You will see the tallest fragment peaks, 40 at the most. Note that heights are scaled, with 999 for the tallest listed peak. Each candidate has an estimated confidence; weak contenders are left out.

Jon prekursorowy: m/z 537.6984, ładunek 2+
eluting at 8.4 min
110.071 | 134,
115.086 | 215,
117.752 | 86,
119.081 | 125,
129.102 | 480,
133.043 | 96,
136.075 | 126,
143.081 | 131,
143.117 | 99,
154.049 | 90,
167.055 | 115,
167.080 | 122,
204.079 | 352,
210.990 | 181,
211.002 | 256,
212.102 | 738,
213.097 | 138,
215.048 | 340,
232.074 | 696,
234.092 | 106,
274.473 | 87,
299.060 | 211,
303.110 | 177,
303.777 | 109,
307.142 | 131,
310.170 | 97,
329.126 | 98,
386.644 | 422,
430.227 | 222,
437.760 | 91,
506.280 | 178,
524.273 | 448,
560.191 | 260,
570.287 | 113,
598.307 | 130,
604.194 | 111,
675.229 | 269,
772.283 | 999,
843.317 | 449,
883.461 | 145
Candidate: AC(+57.02)APAC(+57.02)C(+57.02)AHG (very high)
PTMs: carbamidomethylation on C2, carbamidomethylation on C6 and carbamidomethylation on C7; Precursor mass error: -1.7 ppm; Matched intensity: 45%; Bond coverage: 5 of 9; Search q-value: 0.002; From protein: Collagen alpha-1(IX) chain-like (LOC116296641, A0A6P8I6A9); Protein positions: 179-188; Precursor neutral mass: 1073.382 Da; Specificity: one end was not made by the enzyme; Order not fixed by the main ion series: A1-C2, C6-A8, H9-G10
Ion assignments:
110.071 | 134 (Imm-H),
115.086 | 215 (none),
117.752 | 86 (none),
119.081 | 125 (none),
129.102 | 480 (none),
133.043 | 96 (Imm-C(cam)),
136.075 | 126 (none),
143.081 | 131 (none),
143.117 | 99 (none),
154.049 | 90 (none),
167.055 | 115 (none),
167.080 | 122 (none),
204.079 | 352 (a2),
210.990 | 181 (none),
211.002 | 256 (none),
212.102 | 738 (none),
213.097 | 138 (y2),
215.048 | 340 (none),
232.074 | 696 (b2),
234.092 | 106 (none),
274.473 | 87 (none),
299.060 | 211 (none),
303.110 | 177 (b3),
303.777 | 109 (none),
307.142 | 131 (none),
310.170 | 97 (none),
329.126 | 98 (int C(+57.02)AP),
386.644 | 422 (y7++),
430.227 | 222 (none),
437.760 | 91 (none),
506.280 | 178 (none),
524.273 | 448 (none),
560.191 | 260 (int PAC(+57.02)C(+57.02)A),
570.287 | 113 (none),
598.307 | 130 (none),
604.194 | 111 (y5),
675.229 | 269 (y6),
772.283 | 999 (y7),
843.317 | 449 (y8),
883.461 | 145 (none)

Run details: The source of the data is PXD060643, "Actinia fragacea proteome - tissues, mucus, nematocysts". Source organism: Actinia fragacea. Sample details: extract: SDT buffer protein extract, trypsin digest. Enzyme used for proteolysis: trypsin. Recorded with HCD fragmentation (instrument: Q Exactive HF).